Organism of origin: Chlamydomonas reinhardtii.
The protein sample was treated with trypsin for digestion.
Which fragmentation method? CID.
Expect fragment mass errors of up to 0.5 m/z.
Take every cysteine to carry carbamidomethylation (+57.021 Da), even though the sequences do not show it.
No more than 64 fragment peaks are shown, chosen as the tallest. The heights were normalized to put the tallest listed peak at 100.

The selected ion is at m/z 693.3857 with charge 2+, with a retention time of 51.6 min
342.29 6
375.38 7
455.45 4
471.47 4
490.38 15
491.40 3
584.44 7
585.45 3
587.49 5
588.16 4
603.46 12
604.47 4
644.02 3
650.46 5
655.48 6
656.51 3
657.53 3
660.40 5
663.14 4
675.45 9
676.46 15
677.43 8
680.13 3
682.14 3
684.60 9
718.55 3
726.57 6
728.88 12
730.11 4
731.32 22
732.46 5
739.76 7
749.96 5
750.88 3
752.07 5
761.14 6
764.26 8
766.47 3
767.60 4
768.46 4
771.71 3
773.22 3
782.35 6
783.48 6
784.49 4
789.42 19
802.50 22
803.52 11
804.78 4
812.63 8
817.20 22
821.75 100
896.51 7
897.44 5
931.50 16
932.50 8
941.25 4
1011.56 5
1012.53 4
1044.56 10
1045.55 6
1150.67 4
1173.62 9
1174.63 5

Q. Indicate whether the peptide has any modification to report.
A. No, there is none to report.

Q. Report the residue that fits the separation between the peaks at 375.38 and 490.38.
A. The peaks are 115.00 apart, matching aspartate (D) with residue mass 115.03.

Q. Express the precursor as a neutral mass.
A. 1384.757 Da, obtained as 2 × (m/z − 1.00728).

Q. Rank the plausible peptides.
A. {"VLELEAQLDSLR": "confident, 99%"}

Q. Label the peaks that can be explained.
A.
342.29	b3
375.38	y3
455.45	b4
490.38	y4
491.40	y4 isotope
584.44	b5
603.46	y5
604.47	y5 isotope
655.48	b6
656.51	b6 isotope
684.60	precursor-H2O++
731.32	y6
732.46	y6 isotope
766.47	b7-NH3
783.48	b7
802.50	y7
803.52	y7 isotope
896.51	b8
897.44	b8 isotope
931.50	y8
932.50	y8 isotope
1011.56	b9
1044.56	y9
1045.55	y9 isotope
1173.62	y10
1174.63	y10 isotope